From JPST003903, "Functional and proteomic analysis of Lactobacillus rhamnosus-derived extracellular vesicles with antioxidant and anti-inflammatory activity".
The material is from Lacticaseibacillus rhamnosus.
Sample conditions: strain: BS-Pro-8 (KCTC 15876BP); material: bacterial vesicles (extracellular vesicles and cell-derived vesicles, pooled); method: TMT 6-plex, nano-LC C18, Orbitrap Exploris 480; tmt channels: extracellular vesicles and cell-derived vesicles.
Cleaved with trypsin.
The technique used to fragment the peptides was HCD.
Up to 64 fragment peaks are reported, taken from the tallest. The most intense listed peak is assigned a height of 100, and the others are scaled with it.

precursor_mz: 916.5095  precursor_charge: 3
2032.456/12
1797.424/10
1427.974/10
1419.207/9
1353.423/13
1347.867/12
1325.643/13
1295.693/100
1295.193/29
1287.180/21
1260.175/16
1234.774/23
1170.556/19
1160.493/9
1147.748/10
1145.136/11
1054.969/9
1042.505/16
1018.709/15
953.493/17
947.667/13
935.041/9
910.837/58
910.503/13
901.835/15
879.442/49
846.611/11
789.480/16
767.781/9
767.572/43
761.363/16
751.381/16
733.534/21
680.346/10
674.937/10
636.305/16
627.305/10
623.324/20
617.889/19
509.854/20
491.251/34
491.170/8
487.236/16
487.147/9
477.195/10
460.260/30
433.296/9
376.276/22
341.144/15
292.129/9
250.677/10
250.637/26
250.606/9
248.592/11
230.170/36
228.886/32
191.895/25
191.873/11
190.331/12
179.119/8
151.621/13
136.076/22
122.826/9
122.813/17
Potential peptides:
  [TMT6plex]-TEYGAQYQTEISEATLK[TMT6plex]K[TMT6plex] - 99%
Molecular formula: C114[13C]12H202N25[15N]3O39
Calculated monoisotopic mass: 2746.4998 Da
Cleavages seen: 15 of 17
Observed mass: 2746.507 Da
Residues whose order the peaks leave open: T1-E2, T9-E10
Peak assignments: 136.076 immonium Y, 230.170 cleaved tag, 292.129 int(YGA), 376.276 y1, 460.260 b2, 509.854 y5^2+, 617.889 y7^2+, 623.324 b3, 680.346 b4, 733.534 y2, 751.381 b5, 789.480 y10^2+, 846.611 y3, 879.442 b6, 910.503 parent-H2O^3+, 910.837 parent-NH3^3+, 935.041 y12^2+, 947.667 y4, 1018.709 y5, 1042.505 b7, 1147.748 y6, 1170.556 b8, 1234.774 y7, 1347.867 y8